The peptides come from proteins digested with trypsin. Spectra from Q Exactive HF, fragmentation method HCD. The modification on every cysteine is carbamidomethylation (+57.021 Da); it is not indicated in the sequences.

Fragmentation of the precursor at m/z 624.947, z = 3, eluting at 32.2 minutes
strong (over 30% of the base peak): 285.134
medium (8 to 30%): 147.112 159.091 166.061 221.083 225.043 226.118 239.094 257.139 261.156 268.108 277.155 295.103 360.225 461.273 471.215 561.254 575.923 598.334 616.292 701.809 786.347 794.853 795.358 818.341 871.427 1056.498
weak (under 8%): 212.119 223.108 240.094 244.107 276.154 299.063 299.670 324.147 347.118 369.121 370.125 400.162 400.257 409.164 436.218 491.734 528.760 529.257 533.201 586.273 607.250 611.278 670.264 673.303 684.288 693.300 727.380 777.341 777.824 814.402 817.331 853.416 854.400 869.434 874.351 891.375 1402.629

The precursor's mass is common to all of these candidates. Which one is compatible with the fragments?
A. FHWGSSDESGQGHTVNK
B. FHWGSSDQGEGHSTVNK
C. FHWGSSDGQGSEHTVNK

Answer: C

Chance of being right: 0.99
Identified fragments: {"147.112": "y1", "261.156": "y2", "360.225": "y3", "461.273": "y4", "598.334": "y5", "299.670": "y5 2+", "727.380": "y6", "814.402": "y7", "871.427": "y8", "436.218": "y8 2+", "1056.498": "y10", "528.760": "y10 2+", "586.273": "y11 2+", "673.303": "y13 2+", "1402.629": "y14", "701.809": "y14 2+", "794.853": "y15 2+", "575.923": "y16 3+", "285.134": "b2", "471.215": "b3", "817.331": "b7", "409.164": "b7 2+", "874.351": "b8", "853.416": "y8-H2O", "854.400": "y8-NH3", "491.734": "y9-NH3 2+", "693.300": "y14-NH3 2+", "786.347": "y15-NH3 2+", "684.288": "b6-H2O", "400.162": "b7-H2O 2+", "257.139": "a2", "244.107": "internal-WG", "324.147": "internal-HW", "347.118": "internal-GSSD", "159.091": "immonium W", "529.257": "y10 2+ isotope", "795.358": "y15 2+ isotope"}